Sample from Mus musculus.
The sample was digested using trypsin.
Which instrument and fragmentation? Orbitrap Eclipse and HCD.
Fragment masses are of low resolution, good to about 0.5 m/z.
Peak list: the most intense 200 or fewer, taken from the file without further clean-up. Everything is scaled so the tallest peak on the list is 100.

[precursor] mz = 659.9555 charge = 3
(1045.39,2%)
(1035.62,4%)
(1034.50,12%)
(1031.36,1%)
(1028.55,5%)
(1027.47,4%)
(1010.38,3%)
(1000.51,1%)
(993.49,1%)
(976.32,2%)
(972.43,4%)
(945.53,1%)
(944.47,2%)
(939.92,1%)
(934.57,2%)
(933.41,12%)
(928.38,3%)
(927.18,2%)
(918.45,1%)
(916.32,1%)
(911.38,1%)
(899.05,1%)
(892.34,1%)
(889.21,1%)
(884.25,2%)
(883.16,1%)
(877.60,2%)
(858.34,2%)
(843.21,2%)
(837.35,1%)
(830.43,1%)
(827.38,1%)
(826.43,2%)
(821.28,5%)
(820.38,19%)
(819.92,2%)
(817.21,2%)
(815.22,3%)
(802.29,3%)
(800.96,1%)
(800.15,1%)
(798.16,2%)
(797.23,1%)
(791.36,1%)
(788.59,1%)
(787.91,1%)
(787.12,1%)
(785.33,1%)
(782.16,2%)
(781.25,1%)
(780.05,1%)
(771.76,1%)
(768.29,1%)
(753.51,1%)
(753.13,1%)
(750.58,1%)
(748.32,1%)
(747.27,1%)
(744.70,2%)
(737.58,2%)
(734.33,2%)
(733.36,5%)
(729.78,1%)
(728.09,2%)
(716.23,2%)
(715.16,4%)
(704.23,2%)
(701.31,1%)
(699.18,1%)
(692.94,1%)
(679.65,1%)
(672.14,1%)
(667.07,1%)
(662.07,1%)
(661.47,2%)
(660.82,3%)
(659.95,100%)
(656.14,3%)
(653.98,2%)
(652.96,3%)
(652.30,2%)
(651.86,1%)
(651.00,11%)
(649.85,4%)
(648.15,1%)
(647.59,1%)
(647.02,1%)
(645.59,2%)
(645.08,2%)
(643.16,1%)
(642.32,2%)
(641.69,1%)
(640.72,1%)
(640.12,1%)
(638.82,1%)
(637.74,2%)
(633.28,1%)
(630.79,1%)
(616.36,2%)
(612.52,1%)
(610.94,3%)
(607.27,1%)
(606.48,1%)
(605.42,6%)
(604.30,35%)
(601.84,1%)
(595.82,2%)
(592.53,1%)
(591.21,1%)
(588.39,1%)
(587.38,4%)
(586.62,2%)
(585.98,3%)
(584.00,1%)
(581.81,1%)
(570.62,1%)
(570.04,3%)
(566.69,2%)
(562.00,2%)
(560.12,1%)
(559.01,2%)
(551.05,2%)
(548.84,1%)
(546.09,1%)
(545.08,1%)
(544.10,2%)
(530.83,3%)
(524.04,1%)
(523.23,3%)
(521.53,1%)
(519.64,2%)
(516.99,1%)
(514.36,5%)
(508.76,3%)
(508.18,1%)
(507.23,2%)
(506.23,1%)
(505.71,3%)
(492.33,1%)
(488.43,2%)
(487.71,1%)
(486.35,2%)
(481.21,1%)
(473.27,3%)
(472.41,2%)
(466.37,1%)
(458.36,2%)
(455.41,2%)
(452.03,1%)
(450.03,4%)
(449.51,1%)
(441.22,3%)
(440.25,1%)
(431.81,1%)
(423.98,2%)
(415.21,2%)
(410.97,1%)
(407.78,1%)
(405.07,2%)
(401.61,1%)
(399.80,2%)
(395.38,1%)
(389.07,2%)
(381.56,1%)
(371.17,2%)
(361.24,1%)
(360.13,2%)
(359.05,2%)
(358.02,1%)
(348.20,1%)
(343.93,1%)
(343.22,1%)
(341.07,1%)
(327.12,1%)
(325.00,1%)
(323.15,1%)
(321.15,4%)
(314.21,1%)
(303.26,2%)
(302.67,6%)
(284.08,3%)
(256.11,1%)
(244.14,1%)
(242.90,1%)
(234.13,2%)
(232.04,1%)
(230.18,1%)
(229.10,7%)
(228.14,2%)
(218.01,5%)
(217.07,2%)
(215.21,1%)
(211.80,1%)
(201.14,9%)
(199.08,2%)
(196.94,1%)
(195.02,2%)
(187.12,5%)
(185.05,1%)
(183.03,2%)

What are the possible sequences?
1. VENDENNETLSEPGESSK	confident

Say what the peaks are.
y2 +SK 234.13, y3 +S 321.15, y5 +GE 507.23, y6 +P 604.30, y6++ 302.67, y7 +E 733.36, y8 +S 820.38, y9 +L 933.41, y10 +T 1034.50, b2 +VE 229.10, b6 701.31, b9 +NET 1045.39, b4-NH3 441.22, b9-H2O++ 514.36, a2 201.14, y6 isotope 605.42, y7 isotope 734.33, y8 isotope 821.28, y9 isotope 934.57, y10 isotope 1035.62